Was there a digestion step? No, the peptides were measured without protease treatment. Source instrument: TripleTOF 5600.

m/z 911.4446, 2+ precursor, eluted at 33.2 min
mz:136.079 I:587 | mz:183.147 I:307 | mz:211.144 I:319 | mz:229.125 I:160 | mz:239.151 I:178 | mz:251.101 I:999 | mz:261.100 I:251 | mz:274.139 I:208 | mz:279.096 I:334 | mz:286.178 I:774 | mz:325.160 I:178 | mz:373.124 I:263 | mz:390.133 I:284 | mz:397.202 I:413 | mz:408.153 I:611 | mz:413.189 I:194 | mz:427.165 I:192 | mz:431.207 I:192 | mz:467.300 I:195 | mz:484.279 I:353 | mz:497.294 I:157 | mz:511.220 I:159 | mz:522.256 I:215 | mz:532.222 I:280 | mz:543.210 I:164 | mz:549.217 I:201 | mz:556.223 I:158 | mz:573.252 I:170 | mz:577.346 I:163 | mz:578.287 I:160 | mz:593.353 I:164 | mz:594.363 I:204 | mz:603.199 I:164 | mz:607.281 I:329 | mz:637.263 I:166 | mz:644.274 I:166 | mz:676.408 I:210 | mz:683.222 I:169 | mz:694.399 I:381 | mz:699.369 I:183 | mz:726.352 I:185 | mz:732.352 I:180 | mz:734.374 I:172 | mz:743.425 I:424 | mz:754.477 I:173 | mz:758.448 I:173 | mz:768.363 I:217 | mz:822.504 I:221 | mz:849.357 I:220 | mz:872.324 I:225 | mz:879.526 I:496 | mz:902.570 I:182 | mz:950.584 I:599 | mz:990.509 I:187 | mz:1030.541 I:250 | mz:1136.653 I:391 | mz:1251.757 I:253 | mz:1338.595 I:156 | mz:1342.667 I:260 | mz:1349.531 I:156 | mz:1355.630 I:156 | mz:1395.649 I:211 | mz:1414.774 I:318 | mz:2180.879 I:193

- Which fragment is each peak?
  {"y3": 286.18, "y5": 484.28, "y7": 694.40, "y8": 822.50, "y9": 879.53, "y10": 950.58, "y11": 1136.65, "y13": 1414.77, "b2": 279.10, "b3": 408.15, "b6": 872.32, "b11": 1338.60, "y7-H2O": 676.41, "y13-NH3++": 699.37, "b3-H2O": 390.13, "b9-NH3++": 556.22, "a2": 251.10, "Y immonium": 136.08}

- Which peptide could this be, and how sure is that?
    DYEYDWAGKPLPTPIG 99%

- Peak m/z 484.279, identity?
  m/z 484.279 corresponds to y5, i.e. the last 5 residues (PTPIG), charge 1+.

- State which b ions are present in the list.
  b2, b3, b6 and b11.